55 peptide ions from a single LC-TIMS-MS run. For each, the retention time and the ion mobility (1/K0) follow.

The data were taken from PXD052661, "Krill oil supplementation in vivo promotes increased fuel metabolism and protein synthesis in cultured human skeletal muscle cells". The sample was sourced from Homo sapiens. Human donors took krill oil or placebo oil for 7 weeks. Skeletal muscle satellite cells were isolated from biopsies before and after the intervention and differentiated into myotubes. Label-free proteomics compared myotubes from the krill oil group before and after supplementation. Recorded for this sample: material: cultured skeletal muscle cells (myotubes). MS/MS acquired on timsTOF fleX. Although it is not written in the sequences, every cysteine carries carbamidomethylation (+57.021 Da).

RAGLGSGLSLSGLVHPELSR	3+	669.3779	32.7	0.885
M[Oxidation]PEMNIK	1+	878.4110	11.7	1.237
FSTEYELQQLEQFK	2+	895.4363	40.3	0.996
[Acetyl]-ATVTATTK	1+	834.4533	11.7	1.204
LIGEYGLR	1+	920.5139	21.8	1.267
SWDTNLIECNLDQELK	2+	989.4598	42.4	1.037
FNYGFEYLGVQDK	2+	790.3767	36.2	0.932
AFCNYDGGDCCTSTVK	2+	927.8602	15.3	0.979
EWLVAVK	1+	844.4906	27.0	1.222
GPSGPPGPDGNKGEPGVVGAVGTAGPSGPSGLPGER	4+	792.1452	26.3	0.934
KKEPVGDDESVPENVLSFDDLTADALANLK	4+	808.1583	51.1	0.878
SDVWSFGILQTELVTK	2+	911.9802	53.4	1.021
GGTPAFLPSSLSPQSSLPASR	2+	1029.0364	37.7	1.064
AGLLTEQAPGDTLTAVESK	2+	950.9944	32.2	1.042
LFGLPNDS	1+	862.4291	37.1	1.179
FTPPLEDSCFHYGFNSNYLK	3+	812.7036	38.3	0.866
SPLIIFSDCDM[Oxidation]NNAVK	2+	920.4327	34.2	1.003
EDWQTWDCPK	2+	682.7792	23.8	0.859
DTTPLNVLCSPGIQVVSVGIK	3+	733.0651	52.7	0.868
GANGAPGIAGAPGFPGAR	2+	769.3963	25.8	0.900
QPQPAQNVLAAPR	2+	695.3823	18.2	0.927
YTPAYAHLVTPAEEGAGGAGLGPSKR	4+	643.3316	24.6	0.867
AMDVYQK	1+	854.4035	9.8	1.220
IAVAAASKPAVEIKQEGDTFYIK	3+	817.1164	28.4	0.978
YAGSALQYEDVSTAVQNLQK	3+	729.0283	34.8	0.886
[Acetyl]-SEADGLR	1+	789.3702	12.6	1.162
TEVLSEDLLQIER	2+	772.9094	38.0	0.929
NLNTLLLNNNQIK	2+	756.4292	31.3	0.943
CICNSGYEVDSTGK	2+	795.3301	13.7	0.914
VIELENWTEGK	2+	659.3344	29.6	0.866
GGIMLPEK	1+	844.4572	18.7	1.218
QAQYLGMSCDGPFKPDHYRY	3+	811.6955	26.8	0.864
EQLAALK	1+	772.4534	13.3	1.165
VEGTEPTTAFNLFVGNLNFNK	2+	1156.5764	54.1	1.161
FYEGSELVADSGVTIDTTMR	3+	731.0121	36.1	0.861
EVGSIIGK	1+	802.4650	15.1	1.189
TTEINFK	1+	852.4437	14.5	1.226
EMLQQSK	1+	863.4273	7.6	1.228
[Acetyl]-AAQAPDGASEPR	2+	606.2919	11.1	0.864
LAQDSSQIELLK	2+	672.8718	28.0	0.887
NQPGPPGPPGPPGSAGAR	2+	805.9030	15.1	0.914
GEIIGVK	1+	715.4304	14.2	1.115
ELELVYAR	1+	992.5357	25.2	1.272
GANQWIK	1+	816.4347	13.3	1.194
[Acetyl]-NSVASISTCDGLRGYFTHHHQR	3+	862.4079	24.9	0.977
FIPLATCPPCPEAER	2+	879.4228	29.9	0.992
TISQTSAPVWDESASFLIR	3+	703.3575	45.1	0.861
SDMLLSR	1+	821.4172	16.7	1.199
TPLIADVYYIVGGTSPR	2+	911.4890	51.8	0.999
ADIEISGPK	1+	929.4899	16.1	1.270
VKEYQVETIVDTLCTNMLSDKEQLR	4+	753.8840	44.4	0.867
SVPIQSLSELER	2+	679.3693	30.8	0.889
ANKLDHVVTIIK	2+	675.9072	18.5	0.902
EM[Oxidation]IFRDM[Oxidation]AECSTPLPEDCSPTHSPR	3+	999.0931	24.0	1.059
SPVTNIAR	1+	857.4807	11.3	1.218